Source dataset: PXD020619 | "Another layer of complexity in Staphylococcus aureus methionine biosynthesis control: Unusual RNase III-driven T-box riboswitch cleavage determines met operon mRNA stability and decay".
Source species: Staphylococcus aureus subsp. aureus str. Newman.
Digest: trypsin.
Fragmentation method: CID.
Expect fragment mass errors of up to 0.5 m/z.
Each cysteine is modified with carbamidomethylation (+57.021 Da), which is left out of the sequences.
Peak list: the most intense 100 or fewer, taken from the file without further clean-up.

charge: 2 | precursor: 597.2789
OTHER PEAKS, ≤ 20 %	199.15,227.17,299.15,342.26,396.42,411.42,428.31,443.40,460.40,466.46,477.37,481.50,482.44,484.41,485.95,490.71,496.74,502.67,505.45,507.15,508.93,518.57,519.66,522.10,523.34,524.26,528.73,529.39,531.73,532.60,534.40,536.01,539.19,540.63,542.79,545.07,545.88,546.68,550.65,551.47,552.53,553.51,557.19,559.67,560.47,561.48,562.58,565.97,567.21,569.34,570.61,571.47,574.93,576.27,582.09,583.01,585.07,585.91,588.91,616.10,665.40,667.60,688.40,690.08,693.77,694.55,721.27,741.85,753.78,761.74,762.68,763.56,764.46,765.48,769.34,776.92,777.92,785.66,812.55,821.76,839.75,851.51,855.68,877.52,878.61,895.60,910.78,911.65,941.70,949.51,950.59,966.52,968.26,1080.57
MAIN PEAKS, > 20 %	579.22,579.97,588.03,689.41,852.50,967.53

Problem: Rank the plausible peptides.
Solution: IIDYCTENR(+10) - 99%

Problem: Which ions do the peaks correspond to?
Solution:
ion	m/z
y(2)	299.15
y(3)	428.31
y(4)	529.39
y(5)	689.41
y(6)	852.50
y(7)	967.53
y(8)	1080.57
y(8) 2+	540.63
b(2)	227.17
b(3)	342.26
b(4)	505.45
b(5)	665.40
y(7)-H2O	949.51
b(7)-H2O	877.52
a(2)	199.15
a(4)	477.37
parent-H2O 2+	588.03